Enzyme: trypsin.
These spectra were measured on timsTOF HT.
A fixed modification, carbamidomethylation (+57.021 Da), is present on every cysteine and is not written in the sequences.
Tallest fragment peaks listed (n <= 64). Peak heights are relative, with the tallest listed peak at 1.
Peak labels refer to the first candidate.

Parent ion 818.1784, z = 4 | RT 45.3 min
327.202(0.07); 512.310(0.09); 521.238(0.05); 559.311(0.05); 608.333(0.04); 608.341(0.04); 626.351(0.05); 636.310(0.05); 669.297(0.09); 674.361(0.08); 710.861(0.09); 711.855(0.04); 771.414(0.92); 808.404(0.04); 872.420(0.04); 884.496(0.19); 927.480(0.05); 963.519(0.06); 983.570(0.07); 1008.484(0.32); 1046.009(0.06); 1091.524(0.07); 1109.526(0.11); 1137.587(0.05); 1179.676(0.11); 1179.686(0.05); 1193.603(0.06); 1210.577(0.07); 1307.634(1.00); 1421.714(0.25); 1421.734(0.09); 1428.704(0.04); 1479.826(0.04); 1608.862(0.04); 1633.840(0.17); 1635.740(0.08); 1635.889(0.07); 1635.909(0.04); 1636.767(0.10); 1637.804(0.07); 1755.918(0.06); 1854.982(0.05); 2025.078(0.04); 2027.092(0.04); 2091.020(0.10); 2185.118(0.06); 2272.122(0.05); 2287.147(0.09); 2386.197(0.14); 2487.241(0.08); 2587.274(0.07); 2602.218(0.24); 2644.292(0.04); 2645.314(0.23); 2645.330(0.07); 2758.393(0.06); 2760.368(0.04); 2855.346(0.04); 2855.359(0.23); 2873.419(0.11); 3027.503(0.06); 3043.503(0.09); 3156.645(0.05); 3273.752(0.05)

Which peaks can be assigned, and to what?
- 512.310: b5
- 674.361: y6
- 771.414: y7
- 884.496: b9
- 963.519: y18^2
- 983.570: y9
- 1046.009: b20^2
- 1179.686: y11
- 1193.603: b23^2
- 1428.704: y27-17^2
- 1479.826: y14
- 1608.862: y15
- 1755.918: y16
- 1854.982: y17
- 2025.078: y19
- 2091.020: b20
- 2185.118: y20
- 2272.122: y21
- 2287.147: b22
- 2386.197: b23
- 2487.241: y23
- 2645.314: y25
- 2758.393: y26
- 2855.359: y27-18
- 2873.419: y27
- 3043.503: y29
- 3156.645: y30

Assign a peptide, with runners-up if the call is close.
IIGIDLGTTNSCVAVM[Oxidation]EGKDPVVIPNAEGKR
Probability correct: 99%
Looks chimeric with: VNLPTTPEIFQSCK [z=2] - b3 327.202, b6 626.351, y8 1008.484, y9 1109.526, y10 1210.577, y11 1307.634